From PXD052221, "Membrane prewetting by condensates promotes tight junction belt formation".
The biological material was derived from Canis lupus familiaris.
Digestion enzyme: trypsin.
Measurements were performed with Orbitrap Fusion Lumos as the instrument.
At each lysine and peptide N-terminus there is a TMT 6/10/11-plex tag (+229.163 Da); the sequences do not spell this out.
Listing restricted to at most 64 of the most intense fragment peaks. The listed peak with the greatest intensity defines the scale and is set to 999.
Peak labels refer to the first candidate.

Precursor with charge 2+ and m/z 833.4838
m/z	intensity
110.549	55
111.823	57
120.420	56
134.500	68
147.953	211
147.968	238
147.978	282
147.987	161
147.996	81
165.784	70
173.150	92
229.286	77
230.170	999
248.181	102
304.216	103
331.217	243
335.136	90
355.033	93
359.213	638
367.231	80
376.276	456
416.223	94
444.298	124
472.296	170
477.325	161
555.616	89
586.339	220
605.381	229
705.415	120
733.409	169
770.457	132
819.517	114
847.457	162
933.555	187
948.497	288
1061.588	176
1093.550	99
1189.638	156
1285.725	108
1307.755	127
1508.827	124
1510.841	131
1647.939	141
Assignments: 376.276 y1, 477.325 y2, 605.381 y3, 819.517 y5, 933.555 y6, 1307.755 y9, 359.213 b1, 472.296 b2, 586.339 b3, 733.409 b4, 847.457 b5, 948.497 b6, 1061.588 b7, 1189.638 b8, 331.217 a1, 444.298 a2, 705.415 a4, 230.170 whole tag
Likeliest peptide: EINFNTLQTK
Certainty: 99%
Mods: only the fixed ones | Theoretical neutral mass: 1664.9503 Da | Precursor error: +1.6 ppm | Precursor neutral mass: 1664.953 Da | Specificity: one end was not made by the enzyme | Stretches of unproven order: none